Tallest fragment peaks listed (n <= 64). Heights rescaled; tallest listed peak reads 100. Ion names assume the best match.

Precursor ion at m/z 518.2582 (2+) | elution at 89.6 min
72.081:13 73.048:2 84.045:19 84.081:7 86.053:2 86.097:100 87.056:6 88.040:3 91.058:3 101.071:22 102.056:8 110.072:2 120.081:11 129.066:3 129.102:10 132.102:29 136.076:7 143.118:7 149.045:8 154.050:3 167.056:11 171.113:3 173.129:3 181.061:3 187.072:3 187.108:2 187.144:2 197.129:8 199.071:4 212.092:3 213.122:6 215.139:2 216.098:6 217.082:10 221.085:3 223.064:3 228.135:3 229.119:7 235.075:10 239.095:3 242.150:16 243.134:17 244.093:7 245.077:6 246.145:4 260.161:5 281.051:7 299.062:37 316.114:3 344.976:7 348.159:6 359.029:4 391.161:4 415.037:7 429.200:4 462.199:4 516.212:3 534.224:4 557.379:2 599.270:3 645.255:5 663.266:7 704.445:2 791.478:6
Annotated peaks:
ion	m/z
imm(E-H2O)	84.045
imm(L/I)	86.097
imm(Q)	101.071
imm(E)	102.056
y1	132.102
b2	235.075
y2-H2O	242.150
y2-NH3	243.134
y2	260.161
int(GEE)	316.114
b3	348.159
int(LGEE)	429.200
b5-H2O	516.212
b5	534.224
b6-CH4SO	599.270
b6-H2O	645.255
b6	663.266
Sequence: SM[Oxidation]LGEEIQL [very high]
Modified residues: oxidation on M2; Monoisotopic mass: 1034.4954 Da; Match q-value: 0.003; Species: Homo sapiens; Order taken from the database: S1-M2, G4-E5

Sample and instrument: Taxon: Homo sapiens. Experimental condition: strain: HAP1; material: cultured cells; extract: HLA class I immunopeptides (W6/32 immunoprecipitation). The peptides were measured without protease digestion. Spectra were recorded on Q Exactive HF using HCD fragmentation.